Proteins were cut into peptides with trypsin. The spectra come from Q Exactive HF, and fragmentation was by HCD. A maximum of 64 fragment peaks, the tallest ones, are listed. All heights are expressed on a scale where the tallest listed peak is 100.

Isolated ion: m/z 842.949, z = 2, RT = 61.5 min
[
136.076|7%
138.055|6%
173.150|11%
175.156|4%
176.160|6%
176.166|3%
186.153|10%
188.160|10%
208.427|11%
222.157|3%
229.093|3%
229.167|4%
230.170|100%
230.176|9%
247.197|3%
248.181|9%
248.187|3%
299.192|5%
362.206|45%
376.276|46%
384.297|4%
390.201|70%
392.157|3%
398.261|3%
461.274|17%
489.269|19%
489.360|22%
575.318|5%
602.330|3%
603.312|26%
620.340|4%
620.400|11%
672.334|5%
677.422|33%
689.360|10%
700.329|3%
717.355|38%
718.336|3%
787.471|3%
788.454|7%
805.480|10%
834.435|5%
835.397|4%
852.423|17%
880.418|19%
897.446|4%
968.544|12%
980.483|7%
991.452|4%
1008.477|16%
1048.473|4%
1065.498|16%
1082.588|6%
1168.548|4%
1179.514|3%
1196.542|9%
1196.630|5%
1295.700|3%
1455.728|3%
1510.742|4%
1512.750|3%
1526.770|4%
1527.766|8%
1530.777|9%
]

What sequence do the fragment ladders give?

Precursor m/z 842.949 at 2+ works out to 1683.883 Da neutral mass.

y ions in order from the C-terminus, measured from water plus a proton (19.018):
y1 376.276: +357.258 = K(+229.16)
y2 489.360: +113.084 = L/I
y3 620.400: +131.040 = M
y4 677.422: +57.022 = G
y5 805.480: +128.058 = Q
y6 968.544: +163.064 = Y
y7 1082.588: +114.044 = N
y8 1196.630: +114.042 = N
y9 1295.700: +99.070 = V
Taking the last y ion from MH+ leaves 389.19 = C(+57.02) with the terminal +229.16

b series, N-terminal residue first, counted from a proton (1.007):
b1 390.201: +389.194 = C(+57.02) with the terminal +229.16
b2 489.269: +99.068 = V
b3 603.312: +114.043 = N
b4 717.355: +114.043 = N
b5 880.418: +163.063 = Y
b6 1008.477: +128.059 = Q
b7 1065.498: +57.021 = G
b8 1196.542: +131.044 = M
Step from the last b ion to MH+ less water: 470.34 = possibly K(+229.16) + L/I

The peptide assignment is (tmt)-C(cam)VNNYQGMLK(tmt), for which the calculated mass is 1683.884 Da. The steps do not tell L from I, so the letters chosen there are not shown by the ladders.

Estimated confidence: near certain, 99%
Labelled peaks: 230.17: cleaved tag | 390.20: b1 | 376.28: y1 | 362.21: a1 | 717.36: b4 | 677.42: y4 | 603.31: b3 | 489.36: y2 | 489.27: b2 | 880.42: b5 | 852.42: a5 | 461.27: a2 | 1065.50: b7 | 1008.48: b6 | 968.54: y6 | 620.40: y3 | 689.36: a4 | 805.48: y5 | 1196.54: b8 | 136.08: imm(Y) | 788.45: y5-NH3 | 980.48: a6 | 1082.59: y7 | 1196.63: y8 | 575.32: a3 | 834.44: p-NH3++ | 1048.47: b7-NH3 | 1168.55: a8 | 991.45: b6-NH3 | 1179.51: b8-NH3 | 1295.70: y9 | 229.09: int(NN) | 392.16: int(NNY) | 700.33: b4-NH3